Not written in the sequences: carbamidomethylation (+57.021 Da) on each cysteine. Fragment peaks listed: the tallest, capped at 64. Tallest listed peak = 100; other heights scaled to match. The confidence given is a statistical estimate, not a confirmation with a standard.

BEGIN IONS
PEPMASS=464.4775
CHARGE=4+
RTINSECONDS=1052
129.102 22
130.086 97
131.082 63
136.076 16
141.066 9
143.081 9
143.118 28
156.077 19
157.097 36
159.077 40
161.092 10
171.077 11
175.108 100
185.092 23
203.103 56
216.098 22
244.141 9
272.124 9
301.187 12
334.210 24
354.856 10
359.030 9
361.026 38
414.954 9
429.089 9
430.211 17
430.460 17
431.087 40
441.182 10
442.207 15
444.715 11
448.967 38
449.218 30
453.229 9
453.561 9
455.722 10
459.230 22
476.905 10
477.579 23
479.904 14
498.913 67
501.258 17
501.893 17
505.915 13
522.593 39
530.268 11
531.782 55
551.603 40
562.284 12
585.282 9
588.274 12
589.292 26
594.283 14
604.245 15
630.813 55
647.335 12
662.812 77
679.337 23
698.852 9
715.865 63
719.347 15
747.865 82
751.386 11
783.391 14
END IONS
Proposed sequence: TTSAGIM[Oxidation]DHEEARRKH (almost certain, 99%)
PTMs: oxidation on M7 | Monoisotopic mass: 1853.8802 Da | Precursor mass error: +0.4 ppm | Matched intensity: 57% | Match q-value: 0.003 | Protein's organism: Homo sapiens | Neutral mass: 1853.881 Da | Peptide ends: one end was not made by the enzyme | Order not fixed by the main ion series: H9-E11, A12-K15
Peak identities: 131.082 int(SA-CO); 141.066 int(SA-H2O); 156.077 y1; 159.077 int(SA); 175.108 a2; 185.092 b2-H2O; 203.103 b2; 216.098 int(SAG); 272.124 b3-H2O; 334.210 y5²⁺; 354.856 y8³⁺; 442.207 y10³⁺; 479.904 y11³⁺; 498.913 y12³⁺; 522.593 y13³⁺; 531.782 y8²⁺; 551.603 y14³⁺; 585.282 y15³⁺; 589.292 y9²⁺; 630.813 y10-CH4SO²⁺; 662.812 y10²⁺; 715.865 y12-CH4SO²⁺; 719.347 y11²⁺; 747.865 y12²⁺; 751.386 y13-CH4SO²⁺; 783.391 y13²⁺

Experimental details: The biological source of the sample is Homo sapiens. Conditions of this sample: strain: HEK 293T; extract: chymotrypsin digest. Proteins were digested with chymotrypsin. MS2 spectra: HCD, acquired on Q Exactive.